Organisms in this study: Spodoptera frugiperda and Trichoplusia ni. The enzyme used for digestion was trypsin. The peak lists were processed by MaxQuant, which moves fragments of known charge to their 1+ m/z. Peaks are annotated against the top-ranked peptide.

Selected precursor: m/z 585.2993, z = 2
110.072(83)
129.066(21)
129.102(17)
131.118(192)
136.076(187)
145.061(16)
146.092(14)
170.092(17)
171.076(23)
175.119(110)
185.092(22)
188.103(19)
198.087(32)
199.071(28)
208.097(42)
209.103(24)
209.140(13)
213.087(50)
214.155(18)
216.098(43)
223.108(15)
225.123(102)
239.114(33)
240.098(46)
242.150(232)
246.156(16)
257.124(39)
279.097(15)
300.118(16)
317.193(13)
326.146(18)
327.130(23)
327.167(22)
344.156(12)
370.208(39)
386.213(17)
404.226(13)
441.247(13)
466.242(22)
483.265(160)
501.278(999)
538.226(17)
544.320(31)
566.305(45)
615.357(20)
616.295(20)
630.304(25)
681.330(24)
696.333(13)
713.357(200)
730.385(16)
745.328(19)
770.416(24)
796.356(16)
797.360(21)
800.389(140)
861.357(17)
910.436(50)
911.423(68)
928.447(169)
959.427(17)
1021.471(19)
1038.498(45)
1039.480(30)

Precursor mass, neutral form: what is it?
1168.584 Da = 2 × (m/z − 1.00728).

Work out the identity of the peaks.
  175.119 y1 +R
  246.156 y2 +A
  317.193 y3 +A
  404.226 y4 +S
  501.278 y5 +P
  713.357 y7 +PD
  800.389 y8 +S
  928.447 y9 +Q
  242.150 b2 +IQ
  370.208 b3 +Q
  386.213 y4-H2O
  483.265 y5-H2O
  696.333 y7-NH3
  910.436 y9-H2O
  911.423 y9-NH3
  1038.498 y10-H2O
  1039.480 y10-NH3
  225.123 b2-NH3
  214.155 a2
  185.092 SP internal
  188.103 QS-CO internal
  198.087 QS-H2O internal
  213.087 PD internal
  216.098 QS internal
  257.124 QQ internal
  300.118 SPD internal
  326.146 QQS-H2O internal
  327.167 PSAA internal
  344.156 QQS internal

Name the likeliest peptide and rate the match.
* IQQSPDPSAAR (prob. 0.99)

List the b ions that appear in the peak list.
b2 and b3.

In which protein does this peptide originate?
Protein-lysine N-trimethyltransferase SMYD5 (LOC118276354, A0A2H1VJK9, Spodoptera frugiperda), residues 156 to 166.

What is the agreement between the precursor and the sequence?
Since the calculated m/z is 585.2991, the error works out to +0.3 ppm.